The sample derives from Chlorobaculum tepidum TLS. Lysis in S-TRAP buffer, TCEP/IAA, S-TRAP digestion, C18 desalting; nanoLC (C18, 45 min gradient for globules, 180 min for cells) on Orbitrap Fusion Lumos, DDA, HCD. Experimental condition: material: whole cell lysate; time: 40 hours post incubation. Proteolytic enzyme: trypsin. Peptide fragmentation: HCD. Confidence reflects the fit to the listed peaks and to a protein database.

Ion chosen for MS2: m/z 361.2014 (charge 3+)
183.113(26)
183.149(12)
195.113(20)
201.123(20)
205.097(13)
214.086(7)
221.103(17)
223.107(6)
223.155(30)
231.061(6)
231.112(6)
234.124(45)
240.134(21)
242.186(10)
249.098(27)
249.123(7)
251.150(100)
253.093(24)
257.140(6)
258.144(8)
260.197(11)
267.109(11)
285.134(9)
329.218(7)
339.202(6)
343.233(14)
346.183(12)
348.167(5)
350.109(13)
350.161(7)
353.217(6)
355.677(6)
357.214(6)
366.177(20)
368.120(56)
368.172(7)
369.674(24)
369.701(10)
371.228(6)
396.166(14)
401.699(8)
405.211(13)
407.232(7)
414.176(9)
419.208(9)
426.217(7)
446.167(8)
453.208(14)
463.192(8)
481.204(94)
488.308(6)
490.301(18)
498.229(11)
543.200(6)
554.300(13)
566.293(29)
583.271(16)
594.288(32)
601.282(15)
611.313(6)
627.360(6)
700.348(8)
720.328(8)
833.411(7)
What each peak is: {"y4+": 488.308, "b2+": 251.150, "b3+": 366.177, "b4+": 481.204, "b5+": 594.288, "b7++": 426.217, "b3-H2O+": 348.167, "b4-H2O+": 463.192, "b7-H2O+": 833.411, "a2+": 223.155, "a4+": 453.208, "a5+": 566.293, "IKE-H2O internal": 353.217, "DIK internal": 357.214, "HDD internal": 368.120, "IKE internal": 371.228}
Candidate: LHDDIKEVL
Posterior probability: 99%
Mods: none
Calculated monoisotopic mass: 1080.5815 Da
Mass error: +0.8 ppm
From protein: Orotidine-5'-phosphate decarboxylase (pyrF, Q8KG39)
Position in protein: 266-274
Taxon: Chlorobaculum tepidum
Order not fixed by the main ion series: L1-H2, K6-E7, V8-L9